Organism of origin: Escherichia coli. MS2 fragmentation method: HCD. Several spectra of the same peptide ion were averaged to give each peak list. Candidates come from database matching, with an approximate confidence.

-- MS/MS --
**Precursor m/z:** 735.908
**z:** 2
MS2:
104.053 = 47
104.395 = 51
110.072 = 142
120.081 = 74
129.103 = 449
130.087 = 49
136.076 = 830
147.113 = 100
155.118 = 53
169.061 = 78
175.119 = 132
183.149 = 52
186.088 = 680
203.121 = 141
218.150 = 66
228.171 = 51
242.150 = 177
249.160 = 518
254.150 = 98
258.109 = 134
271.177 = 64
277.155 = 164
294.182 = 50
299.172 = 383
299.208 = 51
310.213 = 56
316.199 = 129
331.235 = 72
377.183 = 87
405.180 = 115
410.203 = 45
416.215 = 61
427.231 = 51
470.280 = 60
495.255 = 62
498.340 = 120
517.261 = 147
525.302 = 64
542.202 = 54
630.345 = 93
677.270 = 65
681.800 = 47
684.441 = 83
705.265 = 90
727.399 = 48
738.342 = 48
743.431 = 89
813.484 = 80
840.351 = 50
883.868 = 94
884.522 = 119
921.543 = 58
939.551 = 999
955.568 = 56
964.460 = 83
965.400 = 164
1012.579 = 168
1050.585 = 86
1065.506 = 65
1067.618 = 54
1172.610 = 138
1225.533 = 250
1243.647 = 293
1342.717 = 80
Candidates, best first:
* KVAC[+57.0215]GAAESVPLIR [99%]
Modifications: carbamidomethylation on C4; Theoretical neutral mass: 1469.8024 Da; Protein: 23S rRNA (guanosine-2'-O-)-methyltransferase RlmB (rlmB, P63177); Protein positions: 140-153; Organism: Escherichia coli; Stretches of unproven order: G5-A6, S9-V10, P11-I13
Assignments:
175.119 → y1
228.171 → b2
271.177 → y2-NH3
299.208 → b3
498.340 → y4
684.441 → y6
727.399 → prec-NH3++
813.484 → y7
884.522 → y8
1012.579 → y10
1172.610 → y11
1243.647 → y12
1342.717 → y13